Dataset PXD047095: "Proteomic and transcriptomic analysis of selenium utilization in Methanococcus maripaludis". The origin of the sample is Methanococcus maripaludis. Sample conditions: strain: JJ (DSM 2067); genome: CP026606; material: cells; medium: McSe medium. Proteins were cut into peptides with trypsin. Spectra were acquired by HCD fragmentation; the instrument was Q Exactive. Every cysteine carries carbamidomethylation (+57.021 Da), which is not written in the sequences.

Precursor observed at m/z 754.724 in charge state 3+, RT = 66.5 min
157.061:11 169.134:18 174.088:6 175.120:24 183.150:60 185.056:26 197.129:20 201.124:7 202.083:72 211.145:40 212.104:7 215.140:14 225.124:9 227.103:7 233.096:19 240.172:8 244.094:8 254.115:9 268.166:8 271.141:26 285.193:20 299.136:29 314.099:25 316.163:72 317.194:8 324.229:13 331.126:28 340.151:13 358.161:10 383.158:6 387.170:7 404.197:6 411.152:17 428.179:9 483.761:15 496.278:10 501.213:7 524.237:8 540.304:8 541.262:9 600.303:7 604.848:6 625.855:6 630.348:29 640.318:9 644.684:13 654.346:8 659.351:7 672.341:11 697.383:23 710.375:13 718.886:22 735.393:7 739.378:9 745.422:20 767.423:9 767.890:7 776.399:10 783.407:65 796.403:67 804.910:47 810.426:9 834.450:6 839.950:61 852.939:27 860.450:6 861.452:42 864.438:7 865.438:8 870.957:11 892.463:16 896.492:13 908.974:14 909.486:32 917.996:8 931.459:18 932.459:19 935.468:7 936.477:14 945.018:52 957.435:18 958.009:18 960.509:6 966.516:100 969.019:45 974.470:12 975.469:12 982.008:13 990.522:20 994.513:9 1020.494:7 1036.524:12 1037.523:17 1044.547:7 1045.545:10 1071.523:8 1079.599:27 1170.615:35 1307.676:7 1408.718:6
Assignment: SNEPILGDGEK[Succinyl]IGLGVHEAAR
Match confidence: moderate, 80%
Alternative assignments: none found
Ions assigned: 175.120 [y1] | 317.194 [y3] | 739.378 [y7] | 909.486 [y9] | 625.855 [y11^2+] | 718.886 [y13^2+] | 776.399 [y14^2+] | 804.910 [y15^2+] | 861.452 [y16^2+] | 917.996 [y17^2+] | 966.516 [y18^2+] | 644.684 [y18^3+] | 202.083 [b2] | 331.126 [b3] | 428.179 [b4] | 541.262 [b5] | 654.346 [b6] | 908.974 [b17^2+] | 834.450 [y8-H2O] | 892.463 [y9-NH3] | 710.375 [y13-NH3^2+] | 767.890 [y14-NH3^2+] | 796.403 [y15-NH3^2+] | 852.939 [y16-NH3^2+] | 958.009 [y18-NH3^2+] | 185.056 [b2-NH3] | 314.099 [b3-NH3] | 411.152 [b4-NH3] | 524.237 [b5-NH3] | 174.088 [a2] | 324.229 [int(PIL)] | 496.278 [int(PILGD)]